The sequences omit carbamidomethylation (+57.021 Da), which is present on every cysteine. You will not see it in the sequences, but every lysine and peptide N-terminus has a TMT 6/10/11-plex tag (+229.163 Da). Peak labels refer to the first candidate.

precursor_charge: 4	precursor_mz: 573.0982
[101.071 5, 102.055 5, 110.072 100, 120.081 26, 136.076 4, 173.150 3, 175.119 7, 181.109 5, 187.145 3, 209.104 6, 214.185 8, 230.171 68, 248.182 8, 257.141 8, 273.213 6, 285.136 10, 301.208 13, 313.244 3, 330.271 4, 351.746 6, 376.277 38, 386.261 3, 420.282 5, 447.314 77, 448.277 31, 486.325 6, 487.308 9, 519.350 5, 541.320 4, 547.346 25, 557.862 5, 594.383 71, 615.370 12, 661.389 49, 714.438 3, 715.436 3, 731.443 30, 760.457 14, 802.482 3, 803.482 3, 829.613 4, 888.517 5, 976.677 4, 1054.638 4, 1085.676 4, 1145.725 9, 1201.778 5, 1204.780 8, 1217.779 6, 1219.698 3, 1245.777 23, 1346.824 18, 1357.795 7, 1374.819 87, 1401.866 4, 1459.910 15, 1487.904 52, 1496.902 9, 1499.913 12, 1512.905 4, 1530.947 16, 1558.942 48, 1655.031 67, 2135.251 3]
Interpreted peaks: y1 +K = 376.277; y2 +A = 447.314; y3 +F = 594.383; y4 +H = 731.443; y5 +A = 802.482; y8 +KEL = 1401.866; b1 +A = 301.208; b2 +F = 448.277; b3 +V = 547.346; b4 +N = 661.389; b5 +V = 760.457; b6 +Q = 888.517; b7 +K = 1245.777; b8 +E = 1374.819; b9 +L = 1487.904; b10 +A = 1558.942; y9-NH3 = 1512.905; b8-NH3 = 1357.795; a1 = 273.213; a2 = 420.282; a3 = 519.350; a7 = 1217.779; a8 = 1346.824; a9 = 1459.910; a10 = 1530.947; AH-CO internal = 181.109; AH internal = 209.104; HF-CO internal = 257.141; HF internal = 285.136; QK internal = 486.325; KE internal = 487.308; QKE internal = 615.370; VQKE internal = 714.438; immonium Q = 101.071; immonium E = 102.055; immonium H = 110.072; immonium F = 120.081; intact tag = 230.171; y5 isotope = 803.482
Likeliest peptide: AFVNVQKELAHFAK (99%)
PTMs: only the fixed ones; Molecular formula: C99[13C]12H176N23[15N]3O25; Calculated mass: 2288.3614 Da; Intensity explained: 83%; Bonds covered: 13 of 13; Protein's organism: Homo sapiens

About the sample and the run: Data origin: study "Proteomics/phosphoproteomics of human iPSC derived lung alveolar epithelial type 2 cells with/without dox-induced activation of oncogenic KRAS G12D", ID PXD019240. The sample originates from Homo sapiens. Sample details: strain: iPSC line with NKX2-1 GFP and SFTPC tdTomato reporters; material: iPSC-derived alveolar epithelial type 2 cells; genotype: doxycycline-inducible KRAS G12D in AAVS1; extract: whole proteome; tmt mix: doxycycline vs vehicle. The digesting enzyme was trypsin. Instrument | Q Exactive HF-X. Where isotope peaks gave a fragment's charge, it was converted to its singly charged m/z.